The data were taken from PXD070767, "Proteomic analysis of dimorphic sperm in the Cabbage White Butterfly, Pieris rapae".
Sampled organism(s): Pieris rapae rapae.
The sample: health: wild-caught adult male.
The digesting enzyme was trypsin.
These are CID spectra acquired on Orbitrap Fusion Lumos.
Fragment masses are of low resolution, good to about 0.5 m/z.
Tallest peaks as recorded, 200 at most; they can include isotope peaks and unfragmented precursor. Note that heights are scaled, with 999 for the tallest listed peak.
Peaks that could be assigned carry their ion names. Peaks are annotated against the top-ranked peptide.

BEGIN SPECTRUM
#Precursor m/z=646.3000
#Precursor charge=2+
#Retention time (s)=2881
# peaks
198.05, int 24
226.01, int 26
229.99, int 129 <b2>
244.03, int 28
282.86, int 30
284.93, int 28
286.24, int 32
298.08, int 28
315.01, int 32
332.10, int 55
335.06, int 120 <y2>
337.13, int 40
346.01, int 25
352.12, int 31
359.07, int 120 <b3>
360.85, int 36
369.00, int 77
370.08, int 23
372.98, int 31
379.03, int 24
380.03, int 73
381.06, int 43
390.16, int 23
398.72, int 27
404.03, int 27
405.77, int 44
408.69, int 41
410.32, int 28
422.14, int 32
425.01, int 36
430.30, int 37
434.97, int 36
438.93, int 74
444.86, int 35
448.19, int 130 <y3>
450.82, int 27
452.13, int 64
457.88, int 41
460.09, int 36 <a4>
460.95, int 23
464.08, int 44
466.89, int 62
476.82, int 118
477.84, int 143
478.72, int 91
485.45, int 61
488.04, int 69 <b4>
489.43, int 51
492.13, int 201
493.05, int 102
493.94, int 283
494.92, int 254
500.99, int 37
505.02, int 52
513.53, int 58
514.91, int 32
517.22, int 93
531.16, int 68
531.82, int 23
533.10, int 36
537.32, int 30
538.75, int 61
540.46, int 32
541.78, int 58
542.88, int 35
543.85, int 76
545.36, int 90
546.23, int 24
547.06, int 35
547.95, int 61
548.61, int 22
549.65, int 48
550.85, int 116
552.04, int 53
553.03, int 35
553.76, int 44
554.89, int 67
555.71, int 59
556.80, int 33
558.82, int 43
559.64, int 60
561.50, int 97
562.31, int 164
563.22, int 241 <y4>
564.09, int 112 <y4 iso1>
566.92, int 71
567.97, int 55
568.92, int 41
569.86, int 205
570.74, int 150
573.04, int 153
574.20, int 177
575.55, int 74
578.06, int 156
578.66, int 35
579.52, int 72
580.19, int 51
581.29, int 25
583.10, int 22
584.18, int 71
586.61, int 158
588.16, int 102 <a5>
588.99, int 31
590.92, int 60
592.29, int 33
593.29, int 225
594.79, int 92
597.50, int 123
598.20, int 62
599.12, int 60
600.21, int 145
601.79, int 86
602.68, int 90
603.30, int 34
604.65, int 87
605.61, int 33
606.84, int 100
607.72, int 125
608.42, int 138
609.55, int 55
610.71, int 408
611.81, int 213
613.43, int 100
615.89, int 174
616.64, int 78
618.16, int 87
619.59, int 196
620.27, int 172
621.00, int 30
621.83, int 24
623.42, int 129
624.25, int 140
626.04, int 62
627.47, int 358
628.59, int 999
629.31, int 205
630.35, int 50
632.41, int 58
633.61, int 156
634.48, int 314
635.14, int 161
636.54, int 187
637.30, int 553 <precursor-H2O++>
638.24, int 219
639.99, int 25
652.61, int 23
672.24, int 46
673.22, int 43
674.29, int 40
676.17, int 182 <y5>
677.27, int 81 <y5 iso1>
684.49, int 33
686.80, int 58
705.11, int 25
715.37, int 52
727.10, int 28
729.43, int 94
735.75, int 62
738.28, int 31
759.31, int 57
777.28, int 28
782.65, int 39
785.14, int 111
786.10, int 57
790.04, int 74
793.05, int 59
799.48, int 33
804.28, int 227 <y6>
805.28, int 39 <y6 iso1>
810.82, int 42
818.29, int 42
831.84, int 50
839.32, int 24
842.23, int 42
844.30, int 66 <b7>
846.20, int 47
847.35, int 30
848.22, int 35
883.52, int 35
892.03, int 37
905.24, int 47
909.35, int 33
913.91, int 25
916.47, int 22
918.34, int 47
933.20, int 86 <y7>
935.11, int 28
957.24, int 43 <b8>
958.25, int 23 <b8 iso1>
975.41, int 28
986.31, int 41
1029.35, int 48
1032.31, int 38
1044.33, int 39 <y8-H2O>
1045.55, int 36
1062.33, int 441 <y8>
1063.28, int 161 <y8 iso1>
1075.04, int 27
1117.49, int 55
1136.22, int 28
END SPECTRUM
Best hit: TQEEQLDIC(cam)R
Confidence: very high, 99%
Could also be: none
Elemental formula: C51H86N16O21S
Matched intensity: 18%
Backbone bonds with an ion: 7 of 9
Observed mass: 1290.585 Da
Order not fixed by the main ion series: T1-Q2, C9-R10